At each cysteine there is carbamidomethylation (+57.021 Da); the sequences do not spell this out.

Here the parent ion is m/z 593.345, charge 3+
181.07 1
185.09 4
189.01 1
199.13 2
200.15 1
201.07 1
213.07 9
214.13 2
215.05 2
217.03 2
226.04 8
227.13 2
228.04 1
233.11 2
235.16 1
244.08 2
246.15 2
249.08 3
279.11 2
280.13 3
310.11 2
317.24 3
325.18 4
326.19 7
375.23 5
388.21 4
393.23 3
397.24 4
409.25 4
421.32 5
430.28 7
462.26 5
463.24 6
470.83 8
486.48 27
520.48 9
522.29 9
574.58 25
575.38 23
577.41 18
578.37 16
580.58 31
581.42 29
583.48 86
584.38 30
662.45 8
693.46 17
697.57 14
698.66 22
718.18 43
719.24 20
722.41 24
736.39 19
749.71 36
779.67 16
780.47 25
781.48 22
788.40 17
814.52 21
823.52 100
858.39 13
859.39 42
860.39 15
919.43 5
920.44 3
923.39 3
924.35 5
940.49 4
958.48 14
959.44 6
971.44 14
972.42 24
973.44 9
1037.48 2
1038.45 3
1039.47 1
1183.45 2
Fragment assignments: y2 +ER(+6.02) (310.11) | y3 +V (409.25) | y4 +L (522.29) | y6 +TV (722.41) | y7 +H (859.39) | y7^2 (430.28) | y8 +V (958.48) | y12^2 (693.46) | y13^2 +L (749.71) | y14^2 +F (823.52) | b2 +K(+4.03)F (280.13) | b3 +L (393.23) | b8 (919.43) | y7-18^2 (421.32) | y8-18^2 (470.83) | y10-18^2 (583.48) | y14-18^2 (814.52) | b3-18 (375.23) | b4-18 (462.26) | b4-17 (463.24) | b5-18 (577.41) | y7+i (860.39) | b8+i (920.44) | y8+i (959.44)
Match: K(+4.03)FLSDPQVHTVLVER(+6.02) (99%)
Elemental formula: C74[13C]6H126[2H]4N22O23; Theoretical neutral mass: 1777.0132 Da; Explained intensity: 45%; Cleavages seen: 9 of 14; Protein's organism: Homo sapiens; Observed mass: 1777.013 Da; Order not fixed by the main ion series: S4-Q7, T10-V11, E14-R15

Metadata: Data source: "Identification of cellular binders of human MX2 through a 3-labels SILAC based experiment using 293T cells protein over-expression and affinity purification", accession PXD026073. Biological source: Homo sapiens. The study searches for cellular proteins that bind the interferon-induced antiviral protein MX2 in human 293T cells. Tagged MX2, MX1, the MX2 R11-13A mutant, GFP or GFP fused to the MX2 amino-terminal domain, or empty vector were over-expressed in cells labelled by 3-plex SILAC, affinity purified, pooled and compared by binding protein ratios. Recorded for this sample: strain: 293T; material: cell lysate; extract: streptavidin affinity purification. Proteolysis was carried out with trypsin. Data were collected on LTQ Orbitrap Velos. Low-resolution MS/MS; allow 0.5 m/z on fragment masses.